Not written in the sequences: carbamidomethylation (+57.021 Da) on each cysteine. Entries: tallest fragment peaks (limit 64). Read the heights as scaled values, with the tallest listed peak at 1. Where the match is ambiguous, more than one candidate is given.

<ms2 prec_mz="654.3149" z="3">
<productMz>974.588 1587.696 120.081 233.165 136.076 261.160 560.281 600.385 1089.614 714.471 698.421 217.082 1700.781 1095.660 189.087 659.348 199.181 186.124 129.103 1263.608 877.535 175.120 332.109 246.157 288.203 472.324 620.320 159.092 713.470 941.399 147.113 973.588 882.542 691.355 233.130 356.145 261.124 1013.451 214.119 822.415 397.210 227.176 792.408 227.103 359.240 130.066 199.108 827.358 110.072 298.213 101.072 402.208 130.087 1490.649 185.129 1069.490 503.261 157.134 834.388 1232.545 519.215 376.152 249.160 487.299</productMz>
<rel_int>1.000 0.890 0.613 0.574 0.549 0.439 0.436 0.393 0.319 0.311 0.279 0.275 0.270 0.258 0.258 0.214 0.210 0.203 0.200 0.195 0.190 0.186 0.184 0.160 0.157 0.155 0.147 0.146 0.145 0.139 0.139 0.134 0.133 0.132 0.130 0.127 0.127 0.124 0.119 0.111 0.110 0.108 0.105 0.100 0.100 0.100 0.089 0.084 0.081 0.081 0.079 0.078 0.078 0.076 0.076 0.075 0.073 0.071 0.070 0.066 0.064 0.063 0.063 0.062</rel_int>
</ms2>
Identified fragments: immonium F 120.081; y1-H2O 129.103; y1-NH3 130.087; immonium Y 136.076; y1 147.113; immonium W 159.092; y3²⁺ 199.108; a2 233.165; b2 261.160; internal EDS 332.109; internal PEE 356.145; y3 397.210; y6 827.358; y7 941.399; y8 1069.490; y11 1490.649; y12 1587.696; y13 1700.781
Candidate: FLLPEEYKNWEDSYK
Est. probability: 99%
Modified residues: none; Molecular formula: C93H129N19O28; Calculated mass: 1959.9254 Da; Precursor mass error: -1.3 ppm; Backbone bonds with an ion: 8 of 14; Protein: Phospholipid-transporting ATPase (Tb11.02.0850, Q386H6); Residues: 592-606; Species: Trypanosoma brucei; Precursor neutral mass: 1959.923 Da; Residues the ladder does not order: F1-L2, E5-Y7, W10-D12, S13-Y14

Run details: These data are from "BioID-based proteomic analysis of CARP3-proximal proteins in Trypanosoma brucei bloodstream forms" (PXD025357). The sample was prepared from Trypanosoma brucei. Cleavage enzyme: trypsin. The peptides were measured on Q Exactive. The peak lists were processed by MaxQuant, which moves fragments of known charge to their 1+ m/z.